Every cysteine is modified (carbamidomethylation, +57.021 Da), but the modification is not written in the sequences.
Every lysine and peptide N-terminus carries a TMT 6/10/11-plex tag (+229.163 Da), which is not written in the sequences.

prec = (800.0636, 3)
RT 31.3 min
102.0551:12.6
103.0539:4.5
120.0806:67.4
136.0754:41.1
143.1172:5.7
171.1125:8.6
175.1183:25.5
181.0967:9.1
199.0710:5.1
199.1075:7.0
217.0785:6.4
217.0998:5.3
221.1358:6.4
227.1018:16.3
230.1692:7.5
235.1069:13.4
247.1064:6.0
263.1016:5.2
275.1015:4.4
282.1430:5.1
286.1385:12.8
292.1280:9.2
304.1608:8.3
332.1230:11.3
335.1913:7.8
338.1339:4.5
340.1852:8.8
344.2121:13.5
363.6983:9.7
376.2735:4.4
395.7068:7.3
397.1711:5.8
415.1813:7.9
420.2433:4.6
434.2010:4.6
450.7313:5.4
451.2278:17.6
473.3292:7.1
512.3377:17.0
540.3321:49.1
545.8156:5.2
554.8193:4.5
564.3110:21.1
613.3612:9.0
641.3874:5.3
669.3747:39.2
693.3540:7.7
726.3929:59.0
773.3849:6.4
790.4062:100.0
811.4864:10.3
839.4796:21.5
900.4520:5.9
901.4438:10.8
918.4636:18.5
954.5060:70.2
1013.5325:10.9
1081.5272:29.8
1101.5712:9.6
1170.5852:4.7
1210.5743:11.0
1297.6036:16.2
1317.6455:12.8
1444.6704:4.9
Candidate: GGPVEGLDFSEYQPELFER
Posterior probability: 99%
Elemental formula: C106[13C]4H161N24[15N]O35
Theoretical neutral mass: 2397.1691 Da
Mass error: -0.1 ppm
Explained intensity: 85%
Cleavages seen: 16 of 18
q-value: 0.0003
From protein: Collagen alpha-3(VI) chain (COL6A3, P15989)
Protein positions: 1900-1918
Precursor neutral mass: 2397.169 Da
Stretches of unproven order: G1-G2, P3-V4
Matched peaks:
y1 175.12
y2 304.16
y3 451.23
y4 564.31
y5 693.35
y6 790.41
y6++ 395.71
y7 918.46
y8 1081.53
y9 1210.57
y10 1297.60
y11 1444.67
b2 344.21
b4 540.33
b5 669.37
b6 726.39
b7 839.48
b8 954.51
b9 1101.57
b11 1317.65
y3-NH3 434.20
y6-NH3 773.38
y7-H2O 900.45
y7-NH3 901.44
y7-H2O++ 450.73
b10-H2O 1170.59
a4 512.34
a7 811.49
internal GL-CO 143.12
internal GL 171.11
internal PE-CO 199.11
internal PE 227.10
internal FS 235.11
internal DF 263.10
internal VEG 286.14
internal YQ 292.13
internal PEL 340.19
internal EGLD 415.18
imm. E 102.06
imm. F 120.08
imm. Y 136.08
cleaved tag 230.17

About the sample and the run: The sample material stems from Gallus gallus. Proteins were digested with trypsin. Measured on Q Exactive Plus (HCD).